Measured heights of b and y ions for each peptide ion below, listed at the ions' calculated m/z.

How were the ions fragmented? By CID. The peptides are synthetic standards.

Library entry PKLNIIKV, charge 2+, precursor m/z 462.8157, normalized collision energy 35
226.155: 24 = b(2); 227.145: 2 = b(4)++; 246.181: 30 = y(2); 339.239: 11 = b(3); 340.229: 3 = b(6)++
359.265: 12 = y(3); 404.276: 47 = b(7)++; 414.289: 24 = y(7)++; 453.282: 43 = b(4); 472.349: 4 = y(4)
566.366: 17 = b(5); 586.392: 13 = y(5); 679.450: 100 = b(6); 699.476: 56 = y(6); 807.545: 8 = b(7)
827.571: 5 = y(7)

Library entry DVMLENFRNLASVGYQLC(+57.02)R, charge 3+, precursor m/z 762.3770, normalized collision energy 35
335.150: 14 = y(2); 346.143: 2 = b(3); 448.234: 17 = y(3); 459.227: 1 = b(4); 491.742: 5 = y(8)++
527.261: 2 = y(9)++; 560.266: 5 = b(9)++; 576.292: 16 = y(4); 588.270: 2 = b(5); 616.808: 22 = b(10)++
652.327: 21 = b(11)++; 695.843: 19 = b(12)++; 702.313: 1 = b(6); 718.875: 2 = y(12)++; 739.356: 37 = y(5)
745.377: 9 = b(13)++; 773.888: 16 = b(14)++; 796.377: 100 = y(6); 849.381: 4 = b(7); 855.419: 11 = b(15)++
895.445: 8 = y(7); 913.952: 4 = y(15)++; 919.449: 12 = b(16)++; 970.494: 5 = y(16)++; 975.991: 43 = b(17)++
982.477: 20 = y(8); 1005.482: 2 = b(8); 1036.014: 6 = y(17)++; 1053.515: 5 = y(9); 1056.006: 15 = b(18)++
1119.525: 3 = b(9); 1232.609: 4 = b(10); 1303.646: 8 = b(11); 1390.678: 2 = b(12); 1489.747: 4 = b(13)
1546.768: 1 = b(14)

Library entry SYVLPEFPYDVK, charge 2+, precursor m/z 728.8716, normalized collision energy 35
251.103: 10 = b(2); 350.171: 31 = b(3); 463.255: 26 = b(4); 497.748: 8 = y(8)++; 554.290: 5 = y(9)++
603.824: 4 = y(10)++; 621.324: 4 = y(5); 689.350: 2 = b(6); 768.393: 3 = y(6); 836.419: 2 = b(7)
897.435: 1 = y(7); 994.488: 100 = y(8); 1107.572: 14 = y(9); 1206.641: 4 = y(10); 1211.562: 3 = b(10)
1310.630: 2 = b(11)

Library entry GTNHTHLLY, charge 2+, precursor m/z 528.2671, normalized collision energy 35
182.081: 6 = y(1); 295.165: 12 = y(2); 381.188: 28 = b(7)++; 408.249: 1 = y(3); 410.178: 3 = b(4)
437.730: 100 = b(8)++; 449.233: 3 = y(7)++; 499.756: 1 = y(8)++; 511.226: 6 = b(5); 646.356: 2 = y(5)
648.285: 5 = b(6); 761.369: 21 = b(7); 783.415: 1 = y(6); 874.453: 4 = b(8)

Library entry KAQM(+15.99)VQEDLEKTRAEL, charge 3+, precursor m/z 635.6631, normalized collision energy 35
200.139: 3 = b(2); 244.645: 3 = y(4)++; 359.216: 17 = y(6)++; 423.738: 11 = y(7)++; 473.719: 6 = b(8)++
475.233: 8 = b(4); 480.280: 64 = y(8)++; 488.283: 14 = y(4); 530.261: 6 = b(9)++; 537.793: 36 = y(9)++
574.302: 14 = b(5); 589.330: 61 = y(5); 594.782: 8 = b(10)++; 602.314: 14 = y(10)++; 658.829: 3 = b(11)++
666.344: 11 = y(11)++; 702.360: 6 = b(6); 709.353: 6 = b(12)++; 715.878: 14 = y(12)++; 717.425: 50 = y(6)
787.404: 8 = b(13)++; 789.396: 19 = y(13)++; 822.922: 8 = b(14)++; 831.403: 14 = b(7); 846.468: 33 = y(7)
853.425: 19 = y(14)++; 887.444: 11 = b(15)++; 888.943: 100 = y(15)++; 946.430: 36 = b(8); 959.552: 6 = y(8)
1059.514: 8 = b(9); 1074.579: 6 = y(9); 1188.557: 14 = b(10)

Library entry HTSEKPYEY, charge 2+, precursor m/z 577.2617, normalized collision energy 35
239.114: 45 = b(2); 455.188: 27 = b(4); 486.725: 100 = b(8)++; 699.335: 9 = y(5); 843.400: 18 = b(7)
915.409: 91 = y(7); 1016.457: 45 = y(8)

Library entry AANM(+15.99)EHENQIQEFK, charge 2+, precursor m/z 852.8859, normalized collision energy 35
294.181: 44 = y(2); 423.224: 22 = y(3); 533.202: 22 = b(5); 551.282: 56 = y(4); 641.778: 22 = b(11)++
664.366: 33 = y(5); 670.261: 33 = b(6); 706.299: 33 = b(12)++; 724.827: 44 = y(11)++; 779.833: 11 = b(13)++
781.849: 100 = y(12)++; 792.425: 22 = y(6); 799.304: 44 = b(7); 817.367: 22 = y(13)++; 906.468: 67 = y(7)
913.347: 22 = b(8); 1035.510: 67 = y(8); 1041.405: 44 = b(9); 1154.490: 89 = b(10); 1172.569: 89 = y(9)
1282.548: 44 = b(11); 1301.612: 22 = y(10); 1411.591: 67 = b(12); 1558.659: 11 = b(13)

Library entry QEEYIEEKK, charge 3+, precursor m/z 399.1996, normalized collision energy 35
138.108: 7 = y(2)++; 147.113: 6 = y(1); 202.629: 7 = y(3)++; 258.108: 25 = b(2); 267.150: 23 = y(4)++
275.208: 18 = y(2); 323.692: 35 = y(5)++; 387.151: 100 = b(3); 404.250: 10 = y(3); 405.224: 39 = y(6)++
469.745: 31 = y(7)++; 525.243: 14 = b(8)++; 533.293: 78 = y(4); 534.266: 30 = y(8)++; 550.214: 7 = b(4)
646.377: 12 = y(5); 663.298: 2 = b(5); 792.341: 2 = b(6)

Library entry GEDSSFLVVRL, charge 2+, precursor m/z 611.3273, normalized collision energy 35
187.071: 2 = b(2); 288.203: 43 = y(2); 302.098: 6 = b(3); 373.750: 3 = y(6)++; 387.271: 43 = y(3)
389.130: 6 = b(4); 417.266: 1 = y(7)++; 460.782: 3 = y(8)++; 476.162: 18 = b(5); 486.340: 37 = y(4)
518.295: 12 = y(9)++; 545.780: 100 = b(10)++; 582.817: 20 = y(10)++; 599.424: 25 = y(5); 623.231: 3 = b(6)
736.315: 14 = b(7); 746.492: 38 = y(6); 833.524: 10 = y(7); 835.383: 18 = b(8); 920.556: 8 = y(8)
934.452: 29 = b(9); 1035.583: 5 = y(9); 1090.553: 7 = b(10)

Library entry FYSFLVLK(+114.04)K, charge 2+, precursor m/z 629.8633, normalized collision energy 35
311.139: 24 = b(2); 389.251: 30 = y(2); 398.171: 17 = b(3); 474.797: 11 = y(7)++; 502.335: 70 = y(3)
545.239: 2 = b(4); 556.329: 9 = y(8)++; 601.403: 83 = y(4); 658.324: 11 = b(5); 714.487: 54 = y(5)
757.392: 19 = b(6); 861.556: 32 = y(6); 870.476: 12 = b(7); 948.588: 100 = y(7); 1111.651: 6 = y(8)
1112.614: 21 = b(8)

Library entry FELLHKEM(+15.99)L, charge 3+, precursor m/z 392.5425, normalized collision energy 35
132.102: 2 = y(1); 277.118: 30 = b(2); 279.137: 1 = y(2); 320.676: 8 = b(5)++; 337.171: 16 = y(5)++
384.724: 3 = b(6)++; 408.180: 2 = y(3); 449.245: 5 = b(7)++; 450.255: 100 = y(7)++; 514.776: 75 = y(8)++
522.763: 4 = b(8)++; 536.275: 9 = y(4); 673.334: 9 = y(5); 786.418: 2 = y(6)